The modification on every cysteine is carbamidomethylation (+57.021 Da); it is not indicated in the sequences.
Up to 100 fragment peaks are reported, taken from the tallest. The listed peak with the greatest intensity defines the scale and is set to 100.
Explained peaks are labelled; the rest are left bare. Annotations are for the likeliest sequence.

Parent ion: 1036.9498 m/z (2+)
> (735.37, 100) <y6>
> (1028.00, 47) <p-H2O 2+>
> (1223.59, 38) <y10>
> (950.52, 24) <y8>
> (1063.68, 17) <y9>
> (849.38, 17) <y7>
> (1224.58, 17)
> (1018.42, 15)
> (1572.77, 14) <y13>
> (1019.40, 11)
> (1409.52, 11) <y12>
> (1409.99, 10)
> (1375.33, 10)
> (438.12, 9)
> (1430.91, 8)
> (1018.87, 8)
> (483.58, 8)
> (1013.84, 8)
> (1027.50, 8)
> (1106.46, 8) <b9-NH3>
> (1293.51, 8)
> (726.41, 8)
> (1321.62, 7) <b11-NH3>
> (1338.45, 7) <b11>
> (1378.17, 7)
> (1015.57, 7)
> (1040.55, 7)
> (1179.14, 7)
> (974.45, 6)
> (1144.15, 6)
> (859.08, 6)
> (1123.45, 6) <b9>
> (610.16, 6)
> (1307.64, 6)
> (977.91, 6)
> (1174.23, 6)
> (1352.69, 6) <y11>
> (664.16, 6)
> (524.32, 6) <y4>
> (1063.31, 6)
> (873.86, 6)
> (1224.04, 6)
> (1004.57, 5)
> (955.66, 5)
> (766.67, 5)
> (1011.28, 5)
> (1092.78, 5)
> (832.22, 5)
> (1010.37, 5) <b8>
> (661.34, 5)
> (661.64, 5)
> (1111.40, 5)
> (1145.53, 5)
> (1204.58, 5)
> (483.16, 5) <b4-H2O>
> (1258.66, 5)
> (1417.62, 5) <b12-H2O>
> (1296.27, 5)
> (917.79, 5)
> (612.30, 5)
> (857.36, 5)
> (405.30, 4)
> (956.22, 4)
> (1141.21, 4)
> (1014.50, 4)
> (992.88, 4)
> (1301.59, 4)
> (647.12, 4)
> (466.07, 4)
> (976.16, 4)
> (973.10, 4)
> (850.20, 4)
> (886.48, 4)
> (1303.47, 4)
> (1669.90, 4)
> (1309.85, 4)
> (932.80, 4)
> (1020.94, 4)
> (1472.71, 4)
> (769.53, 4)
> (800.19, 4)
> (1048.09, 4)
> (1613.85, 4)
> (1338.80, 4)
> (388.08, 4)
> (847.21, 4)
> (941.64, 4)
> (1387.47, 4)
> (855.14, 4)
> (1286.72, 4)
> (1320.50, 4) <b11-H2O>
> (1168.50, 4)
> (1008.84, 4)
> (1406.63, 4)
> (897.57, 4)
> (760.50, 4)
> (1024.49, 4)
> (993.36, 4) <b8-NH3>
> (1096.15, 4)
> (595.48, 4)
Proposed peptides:
1. QWADYGECITNPNFMAR | 99%
Chemical formula: C90H129N25O28S2
Monoisotopic mass: 2071.8880 Da
Mass error: -1.4 ppm
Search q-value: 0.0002
Protein match: ShKT domain-containing protein (AB1Y20_010898, A0AB34IT45)
Species: Prymnesium parvum
Stretches of unproven order: Q1-D4, P12-N13, F14-R17

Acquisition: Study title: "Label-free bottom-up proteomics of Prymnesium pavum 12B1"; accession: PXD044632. Sample: Prymnesium parvum. Experimental condition: strain: 12B1; material: lyophilized cell pellet; extract: tryptic peptides (urea/SDS lysate). Digestion: trypsin. Fragmentation was carried out by CID, with Orbitrap Fusion as the instrument. MS2 resolution: low (0.5 m/z tolerance).